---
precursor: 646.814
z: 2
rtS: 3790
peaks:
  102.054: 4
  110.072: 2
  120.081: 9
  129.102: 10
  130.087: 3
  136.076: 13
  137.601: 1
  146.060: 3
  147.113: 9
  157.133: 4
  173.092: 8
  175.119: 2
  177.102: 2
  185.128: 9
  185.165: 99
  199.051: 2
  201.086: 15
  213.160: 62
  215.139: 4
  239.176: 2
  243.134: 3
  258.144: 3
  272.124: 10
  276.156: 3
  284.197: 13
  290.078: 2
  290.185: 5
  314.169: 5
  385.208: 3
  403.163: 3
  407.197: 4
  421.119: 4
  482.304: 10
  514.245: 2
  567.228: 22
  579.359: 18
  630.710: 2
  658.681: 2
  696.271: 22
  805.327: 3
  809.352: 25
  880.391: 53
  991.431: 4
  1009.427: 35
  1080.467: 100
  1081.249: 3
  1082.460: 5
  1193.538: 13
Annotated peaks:
ion	m/z
y9	1080.467
a2	185.165
b2	213.160
y7	880.391
y8	1009.427
y6	809.352
y4	567.228
y5	696.271
internal AE	201.086
b3	284.197
y1-H2O	129.102
internal AEA	272.124
y1	147.113
internal LA	185.128
internal AE-CO	173.092
internal LAE	314.169
y8-H2O	991.431
internal EC[Carbamidomethyl]M	421.119
internal LE-CO	215.139
y3	407.197
imm E	102.054
internal LA-CO	157.133
y2-H2O	258.144
internal LAEA	385.208
internal LE	243.134
y2	276.156
y1-NH3	130.087
internal LEC[Carbamidomethyl]	403.163
internal EC[Carbamidomethyl]	290.078
Candidate: VLAEALEC[Carbamidomethyl]MEK (0.99)
Molecular formula: C54H93N13O19S2
Monoisotopic mass: 1291.6152 Da
Intensity explained: 85%
Neutral mass: 1291.613 Da
Stretches of unproven order: V1-L2

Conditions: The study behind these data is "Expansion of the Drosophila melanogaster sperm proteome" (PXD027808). Source organism: Drosophila melanogaster. Experimental condition: strain: w1118; material: sperm from seminal vesicles; time: 7 days old; medium: cornmeal medium. The peptides come from proteins digested with trypsin. Acquisition instrument: Q Exactive.